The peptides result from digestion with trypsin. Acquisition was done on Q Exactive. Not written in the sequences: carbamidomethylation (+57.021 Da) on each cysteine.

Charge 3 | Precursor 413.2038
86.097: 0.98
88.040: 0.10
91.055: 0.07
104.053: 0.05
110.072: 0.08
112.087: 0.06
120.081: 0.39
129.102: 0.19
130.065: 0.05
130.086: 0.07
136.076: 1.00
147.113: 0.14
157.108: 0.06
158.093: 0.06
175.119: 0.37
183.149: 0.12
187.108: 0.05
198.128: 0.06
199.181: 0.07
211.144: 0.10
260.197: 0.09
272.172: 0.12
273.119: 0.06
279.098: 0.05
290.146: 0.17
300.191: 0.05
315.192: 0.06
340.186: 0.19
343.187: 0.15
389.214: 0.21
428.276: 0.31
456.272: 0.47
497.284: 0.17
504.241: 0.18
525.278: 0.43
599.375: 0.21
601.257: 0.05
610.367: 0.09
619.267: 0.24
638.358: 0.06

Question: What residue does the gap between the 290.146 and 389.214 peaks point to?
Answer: Peak-to-peak difference 99.068; matches valine (V), residue mass 99.068.

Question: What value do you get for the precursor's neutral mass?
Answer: 1236.590 Da. Working: subtract the proton mass 1.00728 from the m/z, then multiply by 3.

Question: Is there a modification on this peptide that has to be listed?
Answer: No modifications to list.

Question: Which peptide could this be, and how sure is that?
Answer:
1. RWIYDDVDR | confident

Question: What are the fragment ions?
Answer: imm(L/I) (86.10), imm(D) (88.04), imm(R-NH3) (112.09), imm(Y) (136.08), y(1)-H2O (157.11), y(1)-NH3 (158.09), y(1) (175.12), y(2)-NH3 (273.12), internal-YD (279.10), y(2) (290.15), a(2) (315.19), b(2) (343.19), y(3) (389.21), a(3) (428.28), b(3) (456.27), y(4) (504.24), y(5)-H2O (601.26), y(5) (619.27)

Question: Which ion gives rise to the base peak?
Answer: Assignment for m/z 136.076: imm(Y), i.e. the immonium ion of tyrosine.

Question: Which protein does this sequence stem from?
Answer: Calumenin b (calub, A0A8C4IGT2), residues 103 to 111.

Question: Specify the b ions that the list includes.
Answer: b2 and b3.

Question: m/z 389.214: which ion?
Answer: m/z 389.214 represents y(3), namely the last 3 residues (VDR), charge 1+.